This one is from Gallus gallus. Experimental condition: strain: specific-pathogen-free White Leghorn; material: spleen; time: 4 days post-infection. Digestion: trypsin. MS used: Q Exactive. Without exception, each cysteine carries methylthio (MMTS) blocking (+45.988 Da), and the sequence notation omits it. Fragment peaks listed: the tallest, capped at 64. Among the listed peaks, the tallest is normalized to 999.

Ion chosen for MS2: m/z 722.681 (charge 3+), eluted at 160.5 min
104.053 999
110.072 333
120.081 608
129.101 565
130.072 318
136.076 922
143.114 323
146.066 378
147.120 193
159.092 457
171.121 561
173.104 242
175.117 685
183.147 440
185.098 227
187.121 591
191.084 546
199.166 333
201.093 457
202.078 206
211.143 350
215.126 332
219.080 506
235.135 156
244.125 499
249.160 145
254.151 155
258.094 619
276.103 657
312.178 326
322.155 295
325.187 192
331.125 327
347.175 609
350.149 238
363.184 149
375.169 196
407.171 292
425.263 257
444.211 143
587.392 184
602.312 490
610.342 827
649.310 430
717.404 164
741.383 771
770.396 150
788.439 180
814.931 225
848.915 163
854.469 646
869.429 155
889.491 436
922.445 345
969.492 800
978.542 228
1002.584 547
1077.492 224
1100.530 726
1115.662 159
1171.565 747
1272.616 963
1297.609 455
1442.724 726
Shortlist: {"MSGVYWGLTAMDLMGQLHR": "high, 99%"}
Modifications: none; Share of listed intensity explained: 53%; Bond coverage: 14 of 18; Stretches of unproven order: M1-S2, Y5-W6, G7-L8, G15-Q16
Fragment matches: 104.05 = immonium M, 110.07 = immonium H, 136.08 = immonium Y, 159.09 = immonium W, 175.12 = y1, 191.08 = a2, 219.08 = b2, 258.09 = b3-H2O, 276.10 = b3, 312.18 = y2, 322.16 = int(YW-CO), 347.18 = a4, 350.15 = int(YW), 375.17 = b4, 407.17 = int(YWG), 425.26 = y3, 610.34 = y5, 741.38 = y6, 854.47 = y7, 969.49 = y8, 1100.53 = y9, 1171.57 = y10, 1272.62 = y11, 1442.72 = y13